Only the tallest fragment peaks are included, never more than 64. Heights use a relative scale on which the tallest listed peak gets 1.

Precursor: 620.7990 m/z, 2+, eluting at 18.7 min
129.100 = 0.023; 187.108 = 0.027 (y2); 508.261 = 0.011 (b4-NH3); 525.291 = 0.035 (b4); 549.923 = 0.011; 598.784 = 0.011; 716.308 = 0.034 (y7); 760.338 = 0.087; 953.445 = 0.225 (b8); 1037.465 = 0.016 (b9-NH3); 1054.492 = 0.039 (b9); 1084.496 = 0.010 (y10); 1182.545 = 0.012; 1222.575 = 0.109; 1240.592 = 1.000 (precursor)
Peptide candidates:
* RPRDPSEDTPA (highly likely)
Modified residues: none; Elemental formula: C50H81N17O20; Calculated monoisotopic mass: 1239.5844 Da; Precursor mass error: -0.7 ppm; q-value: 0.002; Source protein: Probable ubiquitin carboxyl-terminal hydrolase MINDY-4 (MINDY4, Q4G0A6); Protein positions: 305-315; Species: Homo sapiens; Observed mass: 1239.583 Da; Stretches of unproven order: P2-D4, P5-D8, P10-A11

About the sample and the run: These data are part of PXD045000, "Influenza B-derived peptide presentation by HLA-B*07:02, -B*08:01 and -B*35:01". Source organism: Homo sapiens. Sample conditions: strain: C1R.B*07:02; material: B-lymphoblastoid cells; genotype: transfected with HLA-B*07:02; treatment: uninfected; extract: HLA class I peptides immunopurified with W6/32 antibody; fraction: pool 4. The peptides were not produced by a protease digestion step. Acquired on Q Exactive.